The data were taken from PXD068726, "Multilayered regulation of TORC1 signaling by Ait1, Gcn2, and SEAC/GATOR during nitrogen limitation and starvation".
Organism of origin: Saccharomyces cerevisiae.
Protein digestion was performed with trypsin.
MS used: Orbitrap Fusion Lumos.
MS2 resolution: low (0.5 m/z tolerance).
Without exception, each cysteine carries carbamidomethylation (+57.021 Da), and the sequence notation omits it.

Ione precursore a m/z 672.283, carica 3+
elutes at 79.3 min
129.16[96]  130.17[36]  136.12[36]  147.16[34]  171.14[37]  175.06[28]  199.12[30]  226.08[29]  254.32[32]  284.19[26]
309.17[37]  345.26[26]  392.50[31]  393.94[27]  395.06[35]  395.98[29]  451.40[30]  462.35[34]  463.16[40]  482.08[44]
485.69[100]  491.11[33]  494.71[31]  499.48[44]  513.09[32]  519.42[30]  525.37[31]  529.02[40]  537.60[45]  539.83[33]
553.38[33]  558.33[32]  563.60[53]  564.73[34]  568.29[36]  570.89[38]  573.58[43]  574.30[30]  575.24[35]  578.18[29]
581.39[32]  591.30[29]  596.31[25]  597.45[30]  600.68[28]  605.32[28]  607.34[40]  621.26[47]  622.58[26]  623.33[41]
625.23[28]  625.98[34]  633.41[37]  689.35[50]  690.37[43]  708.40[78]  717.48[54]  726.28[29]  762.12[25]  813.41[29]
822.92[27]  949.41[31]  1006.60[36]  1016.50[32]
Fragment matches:
147.16  y1
463.16  y5
621.26  y7
708.40  y8
600.68  y12²⁺
597.45  b9²⁺
726.28  b12²⁺
605.32  b10-H3PO4²⁺
129.16  a1 or y1-H2O
136.12  imm. Y
Proposed sequence: RVNDS(+79.97)YDS(+79.97)PLSGTASTGK
Certainty: 70%
Runners-up: RVNDSY(+79.97)DS(+79.97)PLSGTASTGK - 20%